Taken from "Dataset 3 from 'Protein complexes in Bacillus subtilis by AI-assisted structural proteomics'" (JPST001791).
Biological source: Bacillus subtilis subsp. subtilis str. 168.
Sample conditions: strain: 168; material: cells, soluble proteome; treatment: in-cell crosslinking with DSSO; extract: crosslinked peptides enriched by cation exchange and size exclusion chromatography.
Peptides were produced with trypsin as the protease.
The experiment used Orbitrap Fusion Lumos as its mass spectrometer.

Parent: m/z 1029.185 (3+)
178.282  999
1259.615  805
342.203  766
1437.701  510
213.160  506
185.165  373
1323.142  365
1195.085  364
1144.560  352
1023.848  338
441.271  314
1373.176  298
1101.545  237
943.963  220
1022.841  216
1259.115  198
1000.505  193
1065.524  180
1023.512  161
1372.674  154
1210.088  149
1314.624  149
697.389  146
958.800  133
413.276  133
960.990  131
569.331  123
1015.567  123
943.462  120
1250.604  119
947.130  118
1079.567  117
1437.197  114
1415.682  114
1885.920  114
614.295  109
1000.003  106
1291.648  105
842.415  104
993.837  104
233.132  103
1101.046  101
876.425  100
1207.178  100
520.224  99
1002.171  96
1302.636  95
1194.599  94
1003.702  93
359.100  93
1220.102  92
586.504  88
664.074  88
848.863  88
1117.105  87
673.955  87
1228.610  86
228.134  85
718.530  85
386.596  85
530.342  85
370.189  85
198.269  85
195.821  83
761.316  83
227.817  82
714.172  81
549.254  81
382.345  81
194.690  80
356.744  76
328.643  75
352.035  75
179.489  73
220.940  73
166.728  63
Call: LVEVQQTSAMLTTFNEVDMTAVM(ox)NLRK
Assignment confidence: 0.60
Alternative assignments: LVEVQQTSAMLTTFNEVDM(ox)TAVMNLRK (0.35)
The fragments leave the site open.
Protein match: Dihydrolipoyllysine-residue succinyltransferase component of 2-oxoglutarate dehydrogenase complex (odhB, P16263) | Residues: 203-229 | Species: Bacillus subtilis | Neutral mass: 3084.533 Da
Annotation (top candidate): 185.165 a(2)+, 213.160 b(2)+, 342.203 b(3)+, 413.276 a(4)+, 441.271 b(4)+, 530.342 y(4)+, 569.331 b(5)+, 697.389 b(6)+, 842.415 y(14)++, 943.462 y(16)++, 943.963 y(16)++ isotope, 1000.003 y(17)++, 1000.505 y(17)++ isotope, 1015.567 y(9)-CH4SO+, 1023.512 prec-NH3+++, 1023.848 prec-NH3+++ isotope, 1065.524 y(18)++, 1079.567 y(9)+, 1101.046 y(19)++, 1101.545 y(19)++ isotope, 1144.560 y(20)++, 1194.599 y(10)+, 1195.085 y(21)++, 1250.604 y(22)-NH3++, 1259.115 y(22)++, 1314.624 y(23)-NH3++, 1323.142 y(23)++, 1372.674 y(24)++, 1373.176 y(24)++ isotope, 1437.197 y(25)++, 1885.920 y(16)+